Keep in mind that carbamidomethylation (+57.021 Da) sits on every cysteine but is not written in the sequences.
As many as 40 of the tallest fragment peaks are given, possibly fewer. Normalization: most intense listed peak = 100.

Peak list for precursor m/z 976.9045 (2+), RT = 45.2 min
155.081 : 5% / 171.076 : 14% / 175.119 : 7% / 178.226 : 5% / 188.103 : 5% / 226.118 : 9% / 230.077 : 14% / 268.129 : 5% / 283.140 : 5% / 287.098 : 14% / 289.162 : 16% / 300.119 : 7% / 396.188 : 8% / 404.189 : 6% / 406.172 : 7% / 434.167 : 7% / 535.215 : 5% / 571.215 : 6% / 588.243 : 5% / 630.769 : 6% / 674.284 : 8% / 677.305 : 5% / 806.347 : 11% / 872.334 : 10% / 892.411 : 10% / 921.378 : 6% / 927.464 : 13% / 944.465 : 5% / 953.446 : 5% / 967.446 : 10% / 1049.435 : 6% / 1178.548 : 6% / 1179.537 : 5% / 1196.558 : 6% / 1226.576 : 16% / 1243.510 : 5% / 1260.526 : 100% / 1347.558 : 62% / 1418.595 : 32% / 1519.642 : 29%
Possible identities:
- NDGFTASPNQDECLDNR (99%)
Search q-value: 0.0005; Species: Homo sapiens; Stretches of unproven order: N1-D2, P8-N9, C13-L14
Fragment assignments: 175.119 y1, 230.077 b2, 287.098 b3, 289.162 y2, 404.189 y3, 406.172 a4, 434.167 b4, 535.215 b5, 588.243 b6-H2O, 630.769 y10²⁺, 674.284 y11²⁺, 677.305 y5, 806.347 y6, 921.378 y7, 1049.435 y8, 1243.510 y10-NH3, 1260.526 y10, 1347.558 y11, 1418.595 y12, 1519.642 y13

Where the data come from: This sample is of Homo sapiens origin. Decellularized ECM scaffolds homogenized, reduced (DTT), alkylated (CAA), deglycosylated (PNGase F), trypsin digested in SDC, C18 stage-tip desalted; nanoLC-MS/MS on ReproSil C18, 90 min gradient, Orbitrap Fusion Lumos, positive mode, DDA with HCD. The proteins had been digested by trypsin. Spectra were acquired by HCD fragmentation; the instrument was Orbitrap Fusion Lumos.